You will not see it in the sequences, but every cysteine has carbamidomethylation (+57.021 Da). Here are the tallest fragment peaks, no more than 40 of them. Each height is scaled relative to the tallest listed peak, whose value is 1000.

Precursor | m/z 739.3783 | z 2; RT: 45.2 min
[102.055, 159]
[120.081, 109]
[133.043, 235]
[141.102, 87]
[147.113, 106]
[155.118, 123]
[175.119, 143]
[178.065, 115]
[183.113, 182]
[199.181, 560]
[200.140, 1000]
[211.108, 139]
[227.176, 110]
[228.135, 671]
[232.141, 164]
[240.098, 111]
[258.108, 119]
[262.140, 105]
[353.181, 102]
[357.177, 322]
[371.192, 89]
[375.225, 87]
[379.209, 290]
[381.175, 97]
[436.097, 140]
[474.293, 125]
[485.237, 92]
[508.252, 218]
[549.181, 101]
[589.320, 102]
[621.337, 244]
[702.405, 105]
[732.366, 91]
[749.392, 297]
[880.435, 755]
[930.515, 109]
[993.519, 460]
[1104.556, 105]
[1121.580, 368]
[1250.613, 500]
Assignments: {"y1+ +R": 175.119, "y2+ +G": 232.141, "y3+ +F": 379.209, "y4+ +E": 508.252, "y5+ +L": 621.337, "y6+ +Q": 749.392, "y7+ +M": 880.435, "y8+ +L": 993.519, "y9+ +Q": 1121.580, "y10+ +E": 1250.613, "b2+ +NL": 228.135, "b3+ +E": 357.177, "b4+ +Q": 485.237, "y6-NH3+": 732.366, "y9-NH3+": 1104.556, "b2-NH3+": 211.108, "a2+": 200.140, "internal EQ-H2O": 240.098, "internal EQ": 258.108, "internal LEQ-H2O": 353.181, "internal LEQ": 371.192, "Imm-E": 102.055, "Imm-F": 120.081}
Putative peptide: NLEQLMQLEFGR
Probability correct: 0.99
Lower-ranked matches: none found
Mods: none | Calculated monoisotopic mass: 1476.7395 Da | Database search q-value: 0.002 | Precursor neutral mass: 1476.742 Da

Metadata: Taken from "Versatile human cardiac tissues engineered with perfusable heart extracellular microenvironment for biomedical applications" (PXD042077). Taxonomy: Sus scrofa domesticus. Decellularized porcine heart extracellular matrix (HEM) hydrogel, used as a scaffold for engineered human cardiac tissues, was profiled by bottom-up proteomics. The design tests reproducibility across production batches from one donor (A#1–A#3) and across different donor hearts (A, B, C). Digestion protease: trypsin. Note that the data were acquired on Q Exactive HF with HCD fragmentation.